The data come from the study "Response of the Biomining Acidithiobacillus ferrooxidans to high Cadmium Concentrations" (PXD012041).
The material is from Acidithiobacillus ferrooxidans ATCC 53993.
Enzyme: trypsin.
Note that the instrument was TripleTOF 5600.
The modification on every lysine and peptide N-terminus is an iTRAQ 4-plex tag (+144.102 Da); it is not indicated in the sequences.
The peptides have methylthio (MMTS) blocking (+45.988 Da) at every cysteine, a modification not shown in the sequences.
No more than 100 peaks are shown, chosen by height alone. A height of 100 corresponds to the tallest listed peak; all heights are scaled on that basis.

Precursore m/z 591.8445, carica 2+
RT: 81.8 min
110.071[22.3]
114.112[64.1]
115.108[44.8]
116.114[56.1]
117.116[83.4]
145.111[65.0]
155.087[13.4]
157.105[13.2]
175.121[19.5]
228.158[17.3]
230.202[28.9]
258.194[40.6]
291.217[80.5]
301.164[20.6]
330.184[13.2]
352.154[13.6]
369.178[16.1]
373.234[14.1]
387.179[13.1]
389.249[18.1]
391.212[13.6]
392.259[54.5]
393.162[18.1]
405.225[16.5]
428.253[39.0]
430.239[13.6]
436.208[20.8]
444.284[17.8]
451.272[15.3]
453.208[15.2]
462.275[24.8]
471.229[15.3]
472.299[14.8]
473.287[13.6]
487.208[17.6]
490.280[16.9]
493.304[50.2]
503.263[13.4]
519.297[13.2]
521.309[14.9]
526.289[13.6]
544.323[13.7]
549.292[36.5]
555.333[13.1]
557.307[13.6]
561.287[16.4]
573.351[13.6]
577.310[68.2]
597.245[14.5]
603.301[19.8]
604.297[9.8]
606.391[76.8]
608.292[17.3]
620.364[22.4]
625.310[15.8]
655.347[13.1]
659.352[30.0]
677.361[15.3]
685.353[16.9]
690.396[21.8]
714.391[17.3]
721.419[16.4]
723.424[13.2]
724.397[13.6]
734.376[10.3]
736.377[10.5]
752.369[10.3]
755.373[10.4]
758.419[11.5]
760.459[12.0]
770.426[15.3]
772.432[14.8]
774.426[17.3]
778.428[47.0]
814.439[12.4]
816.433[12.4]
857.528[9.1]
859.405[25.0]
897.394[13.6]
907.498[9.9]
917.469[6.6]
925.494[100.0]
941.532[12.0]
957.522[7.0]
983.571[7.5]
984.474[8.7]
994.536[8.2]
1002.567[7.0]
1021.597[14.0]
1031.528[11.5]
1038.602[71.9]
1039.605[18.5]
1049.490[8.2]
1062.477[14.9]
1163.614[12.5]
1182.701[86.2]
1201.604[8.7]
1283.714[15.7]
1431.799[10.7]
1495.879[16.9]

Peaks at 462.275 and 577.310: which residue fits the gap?
The match is aspartate (D): gap 115.035, residue mass 115.027.

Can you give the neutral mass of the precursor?
1181.674 Da, calculated as (m/z − 1.00728) × 2.

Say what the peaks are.
y1 (291.217), y2 (392.259), y3 (493.304), y4 (606.391), y5 (721.419), y6 (778.428), y7 (925.494), b1 (258.194), b3 (462.275), b4 (577.310), b5 (690.396), y7-18 (907.498), a1 (230.202), tag reporter (114.112), tag reporter (115.108), tag reporter (116.114), tag reporter (117.116)

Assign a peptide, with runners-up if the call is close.
1. IFGDLTTK (99%)

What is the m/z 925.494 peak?
m/z 925.494 corresponds to y7, i.e. the last 7 residues (FGDLTTK), charge 1+.